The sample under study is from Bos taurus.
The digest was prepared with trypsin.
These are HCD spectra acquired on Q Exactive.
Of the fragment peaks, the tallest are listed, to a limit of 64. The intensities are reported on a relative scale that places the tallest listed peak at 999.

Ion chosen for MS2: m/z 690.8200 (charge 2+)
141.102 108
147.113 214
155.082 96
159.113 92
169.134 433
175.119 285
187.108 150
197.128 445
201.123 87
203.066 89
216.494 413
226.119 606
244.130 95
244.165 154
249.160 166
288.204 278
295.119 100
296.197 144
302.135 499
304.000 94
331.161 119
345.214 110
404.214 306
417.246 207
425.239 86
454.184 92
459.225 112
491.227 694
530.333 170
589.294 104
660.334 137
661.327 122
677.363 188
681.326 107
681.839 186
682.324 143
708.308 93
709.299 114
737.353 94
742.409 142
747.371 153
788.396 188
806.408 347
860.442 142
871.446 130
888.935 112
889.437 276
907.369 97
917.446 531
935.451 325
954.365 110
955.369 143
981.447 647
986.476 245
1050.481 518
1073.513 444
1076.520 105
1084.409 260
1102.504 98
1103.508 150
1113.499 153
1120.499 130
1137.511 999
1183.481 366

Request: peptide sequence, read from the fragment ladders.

The precursor appears at m/z 690.8200 with charge 2+; its neutral mass is 1379.625 Da.

The y-ion series, read from the C-terminus, with a start of 19.018 (water plus a proton):
y1 175.119: +156.101 = R
y2 288.204: +113.085 = L/I
y3 417.246: +129.042 = E
y4 530.333: +113.087 = L/I
y5 677.363: +147.030 = M(+15.99)
y6 806.408: +129.045 = E
y7 935.451: +129.043 = E
y8 1050.481: +115.030 = D
y9 1137.511: +87.030 = S
The whole peptide (MH+) lies 243.12 above the last y ion, matching maybe D + K, or R + S; order not shown

Starting from a proton (1.007), the b series reads from the N-terminus:
b? 244.130: +243.123 = maybe D + K, or R + S; order not shown
b? 331.161: +87.031 = S

What the steps support is <gap 243.123>SDEEM(+15.99)LELR; they leave the rest open. Each L may be isoleucine.

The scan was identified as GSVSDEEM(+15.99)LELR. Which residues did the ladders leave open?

243.123 Da is GSV, whose residues add up to 243.122.
Whole peptide: calculated 1379.624 Da, measured 1379.625.

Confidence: secure, 99%
Assigned peaks:
175.119	y1
226.119	b3-18
244.130	b3
288.204	y2
302.135	internal VSD
331.161	b4
417.246	y3
459.225	y7-18^2+
530.333	y4
660.334	y5-17
677.363	y5
742.409	y6-64
788.396	y6-18
806.408	y6
917.446	y7-18
935.451	y7
986.476	y8-64
1050.481	y8
1073.513	y9-64
1137.511	y9